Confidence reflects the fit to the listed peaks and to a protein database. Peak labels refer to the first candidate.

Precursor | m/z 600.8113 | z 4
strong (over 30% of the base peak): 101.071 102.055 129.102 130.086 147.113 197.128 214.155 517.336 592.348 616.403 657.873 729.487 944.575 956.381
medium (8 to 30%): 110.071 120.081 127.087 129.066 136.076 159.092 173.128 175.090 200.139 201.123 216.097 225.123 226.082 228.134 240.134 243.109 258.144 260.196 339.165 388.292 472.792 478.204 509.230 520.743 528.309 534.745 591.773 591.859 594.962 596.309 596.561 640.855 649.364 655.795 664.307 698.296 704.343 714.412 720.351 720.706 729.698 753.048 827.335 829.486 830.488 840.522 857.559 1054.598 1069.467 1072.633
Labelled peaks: y1-H2O at 129.102 | y5 at 616.403 | y1 at 147.113 | a1 at 101.071 | y6 at 729.487 | y8 at 944.575 | b8-NH3 at 956.381 | y4 at 517.336 | y11^2+ at 657.873 | y1-NH3 at 130.086 | immonium E at 102.055 | a2 at 214.155 | b7-NH3 at 827.335 | int. EK-H2O at 240.134 | prec-NH3^4+ at 596.561 | y2 at 260.196 | int. NQ at 243.109 | b8-H2O^2+ at 478.204 | y3 at 388.292 | prec-H2O^4+ at 596.309 | int. EK at 258.144 | b6-NH3 at 698.296 | y11-NH3^2+ at 649.364 | b2-NH3 at 225.123 | int. IN at 228.134 | int. IN-CO at 200.139 | int. QS at 216.097 | y9-NH3^2+ at 528.309 | b11-H2O^2+ at 655.795 | y12^2+ at 714.412 | y7-NH3 at 840.522 | b9-NH3 at 1069.467 | y9 at 1072.633 | y8^2+ at 472.792 | b3-H2O at 339.165 | b9-H2O^2+ at 534.745 | b10-H2O^2+ at 591.773
Leading candidate: QLDDKDEEINQQSQLVEKLK
ID confidence: near certain, 99%
Elemental formula: C101H170N28O39
Precursor error: -0.8 ppm
Intensity explained: 69%
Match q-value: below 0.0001
Protein: Kinesin-1 heavy chain (KIF5B, P33176)
Observed mass: 2399.216 Da
Residues the ladder does not order: Q1-E8, N10-Q11, S13-Q14

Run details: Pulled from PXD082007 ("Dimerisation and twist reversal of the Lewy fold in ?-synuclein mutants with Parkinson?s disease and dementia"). This sample is of Homo sapiens origin. Experimental condition: material: brain; extract: sarkosyl-insoluble fraction; clinical group: Parkinson's disease; method: label-free LC-MS/MS, Q Exactive Plus. The digestion used trypsin. Fragmentation by HCD.